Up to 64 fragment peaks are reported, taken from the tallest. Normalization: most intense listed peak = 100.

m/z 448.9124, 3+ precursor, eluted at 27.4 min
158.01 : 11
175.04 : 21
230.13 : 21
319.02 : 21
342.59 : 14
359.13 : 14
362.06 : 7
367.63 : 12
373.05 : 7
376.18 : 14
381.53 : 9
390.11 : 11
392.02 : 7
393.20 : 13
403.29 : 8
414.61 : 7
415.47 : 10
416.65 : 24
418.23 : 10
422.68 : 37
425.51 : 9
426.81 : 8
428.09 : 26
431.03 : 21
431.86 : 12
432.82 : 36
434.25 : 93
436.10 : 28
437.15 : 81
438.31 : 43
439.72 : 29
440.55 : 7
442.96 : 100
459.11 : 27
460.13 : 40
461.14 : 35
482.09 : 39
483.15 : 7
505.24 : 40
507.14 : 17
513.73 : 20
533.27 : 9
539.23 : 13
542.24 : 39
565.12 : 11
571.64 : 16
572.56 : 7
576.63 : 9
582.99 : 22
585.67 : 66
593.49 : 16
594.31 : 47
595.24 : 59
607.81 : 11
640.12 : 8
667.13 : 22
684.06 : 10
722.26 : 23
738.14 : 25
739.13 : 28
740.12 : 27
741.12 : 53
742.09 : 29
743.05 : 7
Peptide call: (tmt)-RFQTTYGSR (prob. 99%)
Modified residues: a TMT 6/10/11-plex tag on the N-terminus; Elemental formula: C56[13C]4H94N17[15N]O17; Mass error: +0.4 ppm; Explained intensity: 22%; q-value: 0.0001; Source protein: Vesicle-associated membrane protein 7 (Vamp7, P70280); Protein's organism: Mus musculus; Measured neutral mass: 1343.715 Da
Fragment annotation:
* 175.04 = y(1)
* 319.02 = y(3)
* 342.59 = y(6)²⁺
* 442.96 = precursor-H2O³⁺
* 482.09 = y(4)
* 483.15 = y(4) isotope
* 513.73 = b(6)²⁺
* 533.27 = b(2)
* 542.24 = b(7)²⁺
* 585.67 = b(8)²⁺

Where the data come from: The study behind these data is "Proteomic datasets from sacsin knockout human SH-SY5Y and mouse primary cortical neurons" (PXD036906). Sample origin: Mus musculus. Protease: trypsin. The fragments were produced by CID. Expect fragment mass errors of up to 0.5 m/z.